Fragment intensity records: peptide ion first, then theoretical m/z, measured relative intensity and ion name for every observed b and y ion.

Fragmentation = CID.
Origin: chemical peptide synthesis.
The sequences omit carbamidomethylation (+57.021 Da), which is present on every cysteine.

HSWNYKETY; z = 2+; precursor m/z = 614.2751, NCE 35
182.081 14 y1+
225.098 31 b2+
283.129 34 y2+
409.190 4 y6++
411.178 6 b3+
412.171 6 y3+
473.214 39 b7++
502.230 1 y7++
523.738 100 b8++
525.220 20 b4+
540.266 19 y4+
545.746 6 y8++
688.284 42 b5+
703.330 14 y5+
816.379 31 b6+
817.373 25 y6+
945.421 16 b7+
1003.452 42 y7+
1046.469 6 b8+
1090.484 36 y8+

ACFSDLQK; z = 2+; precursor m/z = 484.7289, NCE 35
147.113 1 y1+
232.075 28 b2+
252.145 1 y4++
275.171 2 y2+
369.195 7 y6++
379.143 9 b3+
388.255 5 y3+
449.210 15 y7++
466.175 11 b4+
503.282 3 y4+
581.202 4 b5+
590.314 24 y5+
694.286 3 b6+
737.383 100 y6+
822.345 5 b7+
897.413 1 y7+

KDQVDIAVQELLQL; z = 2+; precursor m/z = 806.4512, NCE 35
244.129 3 b2+
260.160 13 y2+
372.188 3 b3+
373.245 10 y3+
435.240 1 b8++
471.256 11 b4+
486.329 7 y4+
499.269 3 b9++
563.791 16 b10++
586.283 19 b5+
615.371 12 y5+
620.333 29 b11++
676.875 31 b12++
699.367 90 b6+
740.904 82 b13++
743.430 62 y6+
770.404 49 b7+
842.498 20 y7+
869.473 100 b8+
913.535 37 y8+
997.531 28 b9+
1026.619 10 y9+
1126.574 26 b10+
1141.646 7 y10+
1239.658 44 b11+
1240.715 20 y11+
1352.742 77 b12+
1368.773 3 y12+
1480.801 1 b13+
1483.800 1 y13+

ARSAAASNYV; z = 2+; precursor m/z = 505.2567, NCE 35
228.146 1 b2+
229.130 3 b5++
281.150 6 y2+
308.164 1 b7++
315.178 1 b3+
365.186 3 b8++
386.215 1 b4+
395.193 3 y3+
446.717 100 b9++
457.252 4 b5+
482.225 10 y4+
528.289 9 b6+
553.262 2 y5+
615.321 5 b7+
624.299 1 y6+
695.336 1 y7+
729.364 15 b8+
782.368 1 y8+
892.427 7 b9+

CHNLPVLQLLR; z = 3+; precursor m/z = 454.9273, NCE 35
175.119 11 y1+
201.147 4 y3++
206.574 1 b3++
263.116 4 b4++
265.176 16 y4++
288.203 52 y2+
298.097 3 b2+
311.642 36 b5++
321.719 72 y5++
361.176 54 b6++
371.253 2 y6++
401.287 54 y3+
412.140 10 b3+
417.718 100 b7++
419.779 37 y7++
481.747 63 b8++
525.224 25 b4+
529.346 95 y4+
533.343 2 y9++
538.289 39 b9++
594.832 21 b10++
622.277 4 b5+
642.430 46 y5+
721.345 47 b6+
741.498 6 y6+
834.429 8 b7+
838.551 2 y7+
962.488 1 b8+
1075.572 1 b9+

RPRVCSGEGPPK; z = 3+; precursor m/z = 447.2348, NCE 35
147.113 1 y1+
171.113 1 y3++
199.624 1 y4++
205.635 1 b3++
244.166 5 y2+
254.161 1 b2+
255.169 1 b4++
292.656 1 y6++
335.184 1 b5++
336.172 1 y7++
341.218 3 y3+
378.700 2 b6++
398.240 17 y4+
407.211 4 b7++
410.262 1 b3+
416.187 2 y8++
465.721 1 y9++
471.732 37 b8++
500.243 100 b9++
509.331 1 b4+
527.282 1 y5+
543.772 7 y10++
548.769 25 b10++
584.304 2 y6+
592.298 6 y11++
597.296 3 b11++
671.336 1 y7+
756.393 1 b6+
813.415 1 b7+
831.367 1 y8+
930.435 1 y9+
942.457 1 b8+
999.479 1 b9+

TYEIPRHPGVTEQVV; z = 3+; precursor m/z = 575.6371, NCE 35
217.155 3 y2+
265.118 2 b2+
345.213 1 y3+
394.161 1 b3+
449.233 1 b7++
474.256 1 y4+
483.256 1 y9++
497.759 2 b8++
507.245 1 b4+
526.270 2 b9++
604.298 1 b5+
609.833 1 y11++
626.328 1 b11++
666.375 2 y12++
674.372 1 y6+
690.849 3 b12++
730.896 29 y13++
731.393 29 y7+
754.878 100 b13++
760.399 1 b6+
812.428 1 y14++
828.446 1 y8+
897.458 1 b7+
965.505 1 y9+
994.510 1 b8+
1380.691 1 b12+